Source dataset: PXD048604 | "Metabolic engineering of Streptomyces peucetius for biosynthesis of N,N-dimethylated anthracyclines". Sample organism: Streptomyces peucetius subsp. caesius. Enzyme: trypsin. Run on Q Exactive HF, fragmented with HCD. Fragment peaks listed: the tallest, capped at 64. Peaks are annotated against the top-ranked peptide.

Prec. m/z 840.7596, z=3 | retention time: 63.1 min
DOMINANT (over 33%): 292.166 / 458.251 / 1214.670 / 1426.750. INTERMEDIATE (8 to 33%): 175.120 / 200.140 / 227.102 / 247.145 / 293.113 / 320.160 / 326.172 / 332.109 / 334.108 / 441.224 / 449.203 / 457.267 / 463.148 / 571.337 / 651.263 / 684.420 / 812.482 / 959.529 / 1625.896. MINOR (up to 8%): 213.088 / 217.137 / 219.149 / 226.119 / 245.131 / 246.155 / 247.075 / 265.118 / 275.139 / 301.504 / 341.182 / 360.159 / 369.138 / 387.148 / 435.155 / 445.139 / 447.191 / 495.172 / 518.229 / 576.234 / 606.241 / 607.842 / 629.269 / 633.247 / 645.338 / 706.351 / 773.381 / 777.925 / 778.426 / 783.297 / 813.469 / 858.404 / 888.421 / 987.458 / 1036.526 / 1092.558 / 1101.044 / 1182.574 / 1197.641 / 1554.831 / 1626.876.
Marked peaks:
ion	m/z
y1	175.120
internal AK	200.140
internal PD	213.088
internal MI-CO	217.137
internal MI	245.131
internal DM	247.075
internal YE-CO	265.118
a2	292.166
internal YE	293.113
b2	320.160
internal ESD	332.109
internal SDM	334.108
internal KPD	341.182
internal DMI	360.159
y3-NH3	441.224
internal SDMI	447.191
b3	449.203
y3	458.251
internal ESDM	463.148
internal YESD	495.172
b4-H2O	518.229
y4	571.337
y10++	607.842
b5-H2O	633.247
b5	651.263
y5	684.420
y13++	777.925
y13++ isotope	778.426
y6	812.482
y18++	1036.526
y19-NH3++	1092.558
y19++	1101.044
y20++	1182.574
y10-NH3	1197.641
y10	1214.670
y12	1426.750
y13	1554.831
y14	1625.896
Proposed peptide: [Carbamidomethyl]-VYESDMIAKPDPGTFQILPWR - high, 85% / anything else - very low, 15%
Modified residues: carbamidomethylation on the N-terminus
Calculated mass: 2519.2519 Da
Bonds covered: 13 of 20
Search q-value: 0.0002
Measured neutral mass: 2519.257 Da
Residues the ladder does not order: S4-D5, M6-I7, P10-D11, P12-F15, P19-W20